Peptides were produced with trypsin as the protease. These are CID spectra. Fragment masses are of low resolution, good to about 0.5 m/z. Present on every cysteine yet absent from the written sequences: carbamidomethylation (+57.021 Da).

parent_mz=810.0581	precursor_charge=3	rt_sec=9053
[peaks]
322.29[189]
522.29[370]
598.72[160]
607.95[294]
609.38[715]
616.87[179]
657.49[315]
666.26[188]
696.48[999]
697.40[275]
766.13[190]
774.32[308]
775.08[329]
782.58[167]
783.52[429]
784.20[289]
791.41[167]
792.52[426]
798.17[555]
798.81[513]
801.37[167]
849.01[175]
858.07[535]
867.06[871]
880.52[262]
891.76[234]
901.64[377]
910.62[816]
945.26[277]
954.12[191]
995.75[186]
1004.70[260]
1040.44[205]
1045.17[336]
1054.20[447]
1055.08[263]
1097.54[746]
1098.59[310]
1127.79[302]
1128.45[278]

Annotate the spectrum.
322.29 is y2 +FR | 522.29 is y4 +TV | 609.38 is y5 +S | 696.48 is y6 +S | 880.52 is y8 +AL | 1040.44 is y9 +C | 1097.54 is y10 +G | 598.72 is y11++ +V | 782.58 is b7 | 616.87 is b11++ | 666.26 is b12++ +V | 775.08 is b14++ +GC | 867.06 is b16++ +AL | 910.62 is b17++ +S | 954.12 is b18++ +S | 1004.70 is b19++ +T | 1054.20 is b20++ +V | 1127.79 is b21++ +F | 791.41 is y7-H2O | 607.95 is b11-H2O++ | 657.49 is b12-H2O++ | 766.13 is b14-H2O++ | 801.37 is b15-H2O++ | 858.07 is b16-H2O++ | 995.75 is b19-H2O++ | 1045.17 is b20-H2O++ | 697.40 is y6 isotope | 1098.59 is y10 isotope

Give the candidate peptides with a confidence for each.
1. FLHDPTATEGYVGCALSSTVFR (prob. 0.99)

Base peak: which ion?
m/z 696.48 is y6: the last 6 residues (SSTVFR), charge 1+.

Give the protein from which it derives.
Methanethiol oxidase (CGI_10018510, K1QI40), residues 253 to 274 (other genes whose proteins hold it: 6).